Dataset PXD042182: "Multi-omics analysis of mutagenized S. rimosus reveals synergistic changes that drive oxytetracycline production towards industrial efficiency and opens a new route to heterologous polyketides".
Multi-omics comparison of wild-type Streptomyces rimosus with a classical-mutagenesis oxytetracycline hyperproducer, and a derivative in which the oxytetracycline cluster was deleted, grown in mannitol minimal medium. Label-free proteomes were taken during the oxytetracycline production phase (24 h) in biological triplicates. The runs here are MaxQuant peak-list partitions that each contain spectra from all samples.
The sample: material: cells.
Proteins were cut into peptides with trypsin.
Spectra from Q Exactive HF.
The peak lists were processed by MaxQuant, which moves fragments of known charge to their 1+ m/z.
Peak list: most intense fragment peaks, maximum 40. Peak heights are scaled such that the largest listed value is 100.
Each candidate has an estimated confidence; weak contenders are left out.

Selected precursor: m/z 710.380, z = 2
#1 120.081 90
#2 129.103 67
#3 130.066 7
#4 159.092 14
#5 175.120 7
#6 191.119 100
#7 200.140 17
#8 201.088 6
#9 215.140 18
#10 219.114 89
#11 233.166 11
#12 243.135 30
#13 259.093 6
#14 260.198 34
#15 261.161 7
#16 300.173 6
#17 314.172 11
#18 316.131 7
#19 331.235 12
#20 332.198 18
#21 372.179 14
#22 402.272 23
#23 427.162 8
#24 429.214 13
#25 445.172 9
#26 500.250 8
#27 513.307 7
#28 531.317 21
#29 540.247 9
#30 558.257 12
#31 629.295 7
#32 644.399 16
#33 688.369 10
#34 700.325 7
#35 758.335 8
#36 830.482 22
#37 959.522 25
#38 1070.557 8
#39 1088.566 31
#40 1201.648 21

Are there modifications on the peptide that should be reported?
No, nothing to report.

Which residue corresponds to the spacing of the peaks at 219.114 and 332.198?
The separation is 113.084, consistent with leucine or isoleucine (L/I) at residue mass 113.084.

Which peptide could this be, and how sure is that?
AFLEEWLEAAKL
Confidence: 99%

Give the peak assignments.
191.119 → a2
120.081 → imm(F)
219.114 → b2
260.198 → y2
1088.566 → y9
243.135 → internal LE
959.522 → y8
402.272 → y4
830.482 → y7
531.317 → y5
1201.648 → y10
215.140 → internal LE-CO
332.198 → b3
200.140 → internal AK
644.399 → y6
159.092 → imm(W)
372.179 → internal LEE
429.214 → internal EWL
558.257 → internal LEEW
331.235 → y3
314.172 → internal LEA
233.166 → internal FL-CO
445.172 → internal EEW
427.162 → internal EEW-H2O
500.250 → internal WLEA
1070.557 → y9-H2O
316.131 → internal EW
513.307 → y5-H2O
261.161 → internal FL
259.093 → internal EE
300.173 → internal WL
201.088 → internal EA

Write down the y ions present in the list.
y2, y3, y4, y5, y6, y7, y8, y9 and y10.

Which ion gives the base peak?
m/z 191.119 is identified as a2, representing the first 2 residues (AF), charge 1+, minus CO.